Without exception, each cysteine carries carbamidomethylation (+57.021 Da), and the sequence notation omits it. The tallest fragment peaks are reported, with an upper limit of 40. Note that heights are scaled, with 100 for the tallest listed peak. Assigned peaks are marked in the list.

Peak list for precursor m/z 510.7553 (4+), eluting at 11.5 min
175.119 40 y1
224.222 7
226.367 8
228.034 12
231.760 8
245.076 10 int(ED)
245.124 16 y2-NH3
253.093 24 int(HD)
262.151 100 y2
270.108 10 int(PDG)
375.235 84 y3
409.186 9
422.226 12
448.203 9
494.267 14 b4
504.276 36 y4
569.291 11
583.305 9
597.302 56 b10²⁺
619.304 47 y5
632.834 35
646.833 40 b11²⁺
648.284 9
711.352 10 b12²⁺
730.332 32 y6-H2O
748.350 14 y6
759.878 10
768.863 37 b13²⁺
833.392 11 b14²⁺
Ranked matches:
* LKHDHRHPDGVEDELSR (prob. 0.99)
Elemental formula: C85H134N30O29
Theoretical neutral mass: 2038.9933 Da
Protein match: Secreted protein (CCNA_00391, A0A0H3C573)
Protein positions: 96-112
Protein's organism: Caulobacter vibrioides
Order not fixed by the main ion series: L1-D4, H5-G10

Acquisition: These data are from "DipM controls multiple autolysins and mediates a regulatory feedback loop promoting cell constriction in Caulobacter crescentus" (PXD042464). The sample under study is from Caulobacter vibrioides. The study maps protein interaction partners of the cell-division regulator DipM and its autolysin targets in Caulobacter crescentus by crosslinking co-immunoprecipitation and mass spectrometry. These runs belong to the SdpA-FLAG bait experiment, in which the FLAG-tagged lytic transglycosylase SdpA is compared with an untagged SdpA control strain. Recorded for this sample: strain: NA1000 derivative; material: cells; extract: anti-FLAG co-immunoprecipitation after formaldehyde crosslinking. Proteins were cut into peptides with trypsin. Tandem mass spectra were obtained on Q Exactive Plus by means of HCD fragmentation.